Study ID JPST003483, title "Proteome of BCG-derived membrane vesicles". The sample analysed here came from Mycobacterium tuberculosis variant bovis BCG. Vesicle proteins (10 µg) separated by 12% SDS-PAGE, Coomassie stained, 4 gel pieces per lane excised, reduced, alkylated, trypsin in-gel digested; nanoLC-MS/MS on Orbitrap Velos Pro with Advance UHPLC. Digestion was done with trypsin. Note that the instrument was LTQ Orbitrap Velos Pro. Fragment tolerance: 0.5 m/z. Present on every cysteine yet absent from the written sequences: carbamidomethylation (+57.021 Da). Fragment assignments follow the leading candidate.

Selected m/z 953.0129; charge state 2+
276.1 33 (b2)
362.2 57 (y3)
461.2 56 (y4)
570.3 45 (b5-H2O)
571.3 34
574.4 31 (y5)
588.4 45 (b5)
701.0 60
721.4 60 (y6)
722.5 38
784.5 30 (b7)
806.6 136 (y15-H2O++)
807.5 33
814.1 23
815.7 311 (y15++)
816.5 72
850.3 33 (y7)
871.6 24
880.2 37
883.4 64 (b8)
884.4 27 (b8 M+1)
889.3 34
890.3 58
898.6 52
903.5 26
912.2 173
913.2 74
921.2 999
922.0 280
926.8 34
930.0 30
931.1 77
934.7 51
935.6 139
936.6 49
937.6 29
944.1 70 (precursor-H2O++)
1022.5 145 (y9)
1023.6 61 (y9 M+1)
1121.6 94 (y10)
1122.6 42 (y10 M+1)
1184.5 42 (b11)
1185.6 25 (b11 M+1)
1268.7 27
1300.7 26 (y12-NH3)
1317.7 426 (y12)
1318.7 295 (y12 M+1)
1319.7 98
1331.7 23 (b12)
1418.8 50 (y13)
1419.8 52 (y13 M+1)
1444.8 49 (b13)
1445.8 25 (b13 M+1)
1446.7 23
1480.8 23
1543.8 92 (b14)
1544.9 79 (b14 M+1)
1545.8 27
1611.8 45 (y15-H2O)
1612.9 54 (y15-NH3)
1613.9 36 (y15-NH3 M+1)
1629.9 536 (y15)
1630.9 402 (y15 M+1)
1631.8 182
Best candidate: M(+15.99)KPNTPVVATEFLVTNK
Estimated confidence: very high, 99%
PTMs: oxidation on M1; Elemental formula: C85H141N21O26S; Monoisotopic mass: 1904.0077 Da; Explained intensity: 56%; Backbone bonds with an ion: 10 of 16; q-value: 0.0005; Protein's organism: Mycobacterium tuberculosis; Precursor neutral mass: 1904.011 Da; Order not shown by the fragments: M1-K2, P3-N4, P6-V7, A9-T10, T15-K17